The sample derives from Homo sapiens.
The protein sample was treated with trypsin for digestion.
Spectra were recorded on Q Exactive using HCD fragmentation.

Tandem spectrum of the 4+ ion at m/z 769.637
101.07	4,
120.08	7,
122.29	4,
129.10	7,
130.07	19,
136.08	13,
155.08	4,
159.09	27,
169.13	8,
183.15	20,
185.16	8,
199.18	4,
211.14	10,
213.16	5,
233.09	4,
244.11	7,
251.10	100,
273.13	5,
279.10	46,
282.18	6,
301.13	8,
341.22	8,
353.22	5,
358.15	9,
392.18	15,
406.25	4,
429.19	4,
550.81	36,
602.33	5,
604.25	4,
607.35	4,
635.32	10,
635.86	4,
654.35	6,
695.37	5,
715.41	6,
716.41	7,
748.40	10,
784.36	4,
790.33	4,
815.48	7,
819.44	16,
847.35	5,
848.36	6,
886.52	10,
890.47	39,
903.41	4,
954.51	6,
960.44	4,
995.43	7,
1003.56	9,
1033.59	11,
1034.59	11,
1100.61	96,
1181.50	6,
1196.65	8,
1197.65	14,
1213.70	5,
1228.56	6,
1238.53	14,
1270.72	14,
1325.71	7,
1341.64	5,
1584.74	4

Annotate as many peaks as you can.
{"y3 +MKK": 406.25, "y5 +ND": 635.32, "y6 +I": 748.40, "y7 +A": 819.44, "y8 +A": 890.47, "y9 +I": 1003.56, "y10 +P": 1100.61, "y10²⁺": 550.81, "y11 +L": 1213.70, "y11²⁺": 607.35, "y12 +G": 1270.72, "y12²⁺": 635.86, "b2 +DY": 279.10, "b3 +L": 392.18, "b7": 848.36, "b8 +F": 995.43, "b9 +W": 1181.50, "b10 +G": 1238.53, "b15²⁺": 903.41, "y1-H2O": 129.10, "a2": 251.10, "internal GP": 155.08, "internal LP-CO": 183.15, "internal LP": 211.14, "internal WG": 244.11, "internal NW-CO": 273.13, "internal PIA": 282.18, "internal NW": 301.13, "internal PIAA": 353.22, "internal NWG": 358.15, "internal ANWG": 429.19, "Imm-F": 120.08, "Imm-Y": 136.08, "Imm-W": 159.09}

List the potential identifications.
DYLMSTHFWGPVANWGLPIAAINDMKK - very strong, 99%

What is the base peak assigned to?
The annotation at m/z 251.10 is a2, which stands for the first 2 residues (DY), charge 1+, minus CO.

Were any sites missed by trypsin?
1 missed: after K26.

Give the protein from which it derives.
Mitochondrial pyruvate carrier 1 (MPC1, Q9Y5U8), residues 20 to 46.